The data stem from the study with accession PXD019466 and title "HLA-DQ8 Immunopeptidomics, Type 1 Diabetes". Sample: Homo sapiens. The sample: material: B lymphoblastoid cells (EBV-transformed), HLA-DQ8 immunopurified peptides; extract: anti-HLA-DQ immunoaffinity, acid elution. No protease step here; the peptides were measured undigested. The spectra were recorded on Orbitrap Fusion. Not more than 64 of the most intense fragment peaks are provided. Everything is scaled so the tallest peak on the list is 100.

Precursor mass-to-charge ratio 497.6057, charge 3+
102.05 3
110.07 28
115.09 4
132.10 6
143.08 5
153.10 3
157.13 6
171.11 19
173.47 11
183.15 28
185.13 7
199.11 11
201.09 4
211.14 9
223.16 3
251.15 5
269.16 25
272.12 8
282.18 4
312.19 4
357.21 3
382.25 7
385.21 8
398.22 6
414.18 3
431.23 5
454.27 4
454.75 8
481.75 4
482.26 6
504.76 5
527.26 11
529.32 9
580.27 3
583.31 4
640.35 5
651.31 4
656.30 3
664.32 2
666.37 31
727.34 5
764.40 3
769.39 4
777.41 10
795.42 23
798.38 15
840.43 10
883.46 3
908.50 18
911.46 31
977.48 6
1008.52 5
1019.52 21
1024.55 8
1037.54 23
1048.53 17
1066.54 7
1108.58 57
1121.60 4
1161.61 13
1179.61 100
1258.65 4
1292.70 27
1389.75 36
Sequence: TPIAAEIEHFIHI, 75% or TPIAAEIEHFIHL, 25%
Mass alone cannot separate the I and L versions.
Observed mass: 1489.795 Da
Annotated peaks for the leading candidate:
102.05 3 E immonium
110.07 28 H immonium
115.09 4 internal-AA-CO
132.10 6 y(1)
143.08 5 internal-AA
153.10 3 ?
157.13 6 internal-IA-CO
171.11 19 a(2)
173.47 11 ?
183.15 28 internal-PI-CO
185.13 7 internal-IA
199.11 11 b(2)
201.09 4 internal-AE
211.14 9 internal-PI
223.16 3 ?
251.15 5 y(2)-H2O
269.16 25 y(2)
272.12 8 internal-AAE
282.18 4 internal-PIA
312.19 4 b(3)
357.21 3 ?
382.25 7 y(3)
385.21 8 internal-IAAE
398.22 6 internal-HFI
414.18 3 internal-EHF
431.23 5 ?
454.27 4 b(5)
454.75 8 y(7)++
481.75 4 b(9)++
482.26 6 internal-PIAAE
504.76 5 ?
527.26 11 internal-IEHF
529.32 9 y(4)
580.27 3 ?
583.31 4 b(6)
640.35 5 ?
651.31 4 ?
656.30 3 ?
664.32 2 ?
666.37 31 y(5)
727.34 5 ?
764.40 3 ?
769.39 4 ?
777.41 10 y(6)-H2O
795.42 23 y(6)
798.38 15 ?
840.43 10 ?
883.46 3 ?
908.50 18 y(7)
911.46 31 ?
977.48 6 ?
1008.52 5 ?
1019.52 21 y(8)-H2O
1024.55 8 ?
1037.54 23 y(8)
1048.53 17 ?
1066.54 7 ?
1108.58 57 y(9)
1121.60 4 ?
1161.61 13 y(10)-H2O
1179.61 100 y(10)
1258.65 4 ?
1292.70 27 y(11)
1389.75 36 y(12)